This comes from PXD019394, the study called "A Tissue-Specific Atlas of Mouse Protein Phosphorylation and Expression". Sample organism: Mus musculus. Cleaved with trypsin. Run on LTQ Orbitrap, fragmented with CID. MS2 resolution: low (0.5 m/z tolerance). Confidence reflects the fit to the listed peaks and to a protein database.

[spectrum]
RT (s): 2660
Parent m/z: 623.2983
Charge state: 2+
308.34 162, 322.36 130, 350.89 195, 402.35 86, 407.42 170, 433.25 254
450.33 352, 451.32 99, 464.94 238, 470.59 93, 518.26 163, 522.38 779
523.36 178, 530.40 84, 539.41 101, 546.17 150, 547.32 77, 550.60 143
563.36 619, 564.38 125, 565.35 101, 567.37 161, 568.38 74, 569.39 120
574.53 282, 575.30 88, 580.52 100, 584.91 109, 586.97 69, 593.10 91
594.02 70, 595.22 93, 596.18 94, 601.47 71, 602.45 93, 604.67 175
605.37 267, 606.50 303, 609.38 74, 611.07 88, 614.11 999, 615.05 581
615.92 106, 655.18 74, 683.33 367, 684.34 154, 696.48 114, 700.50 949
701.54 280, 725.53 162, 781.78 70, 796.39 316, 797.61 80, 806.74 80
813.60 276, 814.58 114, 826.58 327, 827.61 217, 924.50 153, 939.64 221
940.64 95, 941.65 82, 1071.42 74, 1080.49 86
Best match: SDDDIHLQFR
Posterior probability: 0.99
Competing matches: none close
Mods: none
Precursor error: +2.8 ppm
Backbone bonds with an ion: 8 of 9
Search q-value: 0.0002
Residues whose order the peaks leave open: S1-D2
Peak identities: y2 = 322.36; y5^2 = 350.89; y6^2 = 407.42; b4 or y3-NH3 = 433.25; y3 = 450.33; y3 iso1 = 451.32; y7^2 = 464.94; a5 = 518.26; y8^2 = 522.38; y4 = 563.36; y4 iso1 = 564.38; p-H2O^2 = 614.11; b6 = 683.33; b6 iso1 = 684.34; y5 = 700.50; y5 iso1 = 701.54; b7 = 796.39; y6 = 813.60; y6 iso1 = 814.58; b8 = 924.50; b9 = 1071.42